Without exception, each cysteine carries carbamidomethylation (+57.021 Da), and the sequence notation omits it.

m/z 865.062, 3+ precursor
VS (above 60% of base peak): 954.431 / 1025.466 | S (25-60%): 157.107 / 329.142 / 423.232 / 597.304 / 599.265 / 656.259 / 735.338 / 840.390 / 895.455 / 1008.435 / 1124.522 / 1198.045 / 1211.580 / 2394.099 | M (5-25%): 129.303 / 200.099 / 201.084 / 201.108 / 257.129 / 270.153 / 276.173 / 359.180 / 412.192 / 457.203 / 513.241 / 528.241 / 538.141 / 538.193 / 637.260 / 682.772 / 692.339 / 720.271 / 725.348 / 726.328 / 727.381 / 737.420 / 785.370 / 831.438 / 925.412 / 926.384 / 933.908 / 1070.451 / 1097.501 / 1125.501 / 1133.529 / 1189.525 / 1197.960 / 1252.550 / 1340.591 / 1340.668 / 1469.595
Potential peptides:
- AQEAGAAKPAGADDESVANDQSSFTR (firm)
Modifications: none | Molecular formula: C105H165N33O44 | Monoisotopic mass: 2592.1688 Da | Intensity explained: 63% | Backbone bonds with an ion: 16 of 25 | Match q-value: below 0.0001 | Residues the ladder does not order: A1-Q2, A7-K8, P9-A10, G11-D14, F24-R26
Peak assignments: 954.431 -> y8, 1025.466 -> y9, 597.304 -> y5, 840.390 -> y7, 423.232 -> y3, 1008.435 -> y9-NH3, 1124.522 -> y10, 1211.580 -> y11, 157.107 -> y1-H2O, 329.142 -> b3, 735.338 -> b16++, 895.455 -> b10, 2394.099 -> y24, 528.241 -> b6, 457.203 -> b5, 513.241 -> y9++, 725.348 -> y6, 726.328 -> b16-H2O++, 727.381 -> b8, 925.412 -> y18-NH3++, 933.908 -> y18++, 1097.501 -> y22++, 1252.550 -> y25-H2O++, 200.099 -> b2, 1340.591 -> y12

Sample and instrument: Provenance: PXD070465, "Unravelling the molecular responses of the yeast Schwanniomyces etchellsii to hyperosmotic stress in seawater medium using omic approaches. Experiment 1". The sample: organism: Schwanniomyces etchellsii; strain: CECT 11406; material: yeast cells. Enzyme: trypsin. The peptides were measured on TripleTOF 6600+.